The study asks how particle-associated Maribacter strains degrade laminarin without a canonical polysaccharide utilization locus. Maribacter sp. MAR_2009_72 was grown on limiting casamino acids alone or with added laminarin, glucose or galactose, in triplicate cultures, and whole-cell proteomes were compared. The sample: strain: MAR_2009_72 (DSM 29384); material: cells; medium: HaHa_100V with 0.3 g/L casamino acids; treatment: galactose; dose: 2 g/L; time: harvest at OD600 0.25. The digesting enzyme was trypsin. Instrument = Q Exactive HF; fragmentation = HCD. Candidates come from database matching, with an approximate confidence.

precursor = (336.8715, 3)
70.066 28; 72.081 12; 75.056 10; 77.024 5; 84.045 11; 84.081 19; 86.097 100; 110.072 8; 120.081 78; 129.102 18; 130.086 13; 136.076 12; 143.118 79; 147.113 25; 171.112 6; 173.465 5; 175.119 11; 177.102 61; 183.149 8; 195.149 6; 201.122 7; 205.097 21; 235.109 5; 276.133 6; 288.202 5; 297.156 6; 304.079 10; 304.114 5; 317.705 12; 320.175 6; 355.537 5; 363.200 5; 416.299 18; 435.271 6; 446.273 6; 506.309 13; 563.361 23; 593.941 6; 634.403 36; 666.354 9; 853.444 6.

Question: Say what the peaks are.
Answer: 84.081: K-NH3 immonium | 86.097: L/I immonium | 120.081: F immonium | 129.102: y1-H2O | 130.086: y1-NH3 | 143.118: a2 | 147.113: y1 | 171.112: b2 | 177.102: int(GF-CO) | 205.097: int(GF) | 276.133: int(GFA) | 317.705: y5^2 | 416.299: y3 | 563.361: y4 | 634.403: y5

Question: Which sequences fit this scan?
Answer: GIGFAFIRK
Probability: 99%
Close rivals: none in contention

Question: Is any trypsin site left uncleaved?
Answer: Missed sites: 1, after R8.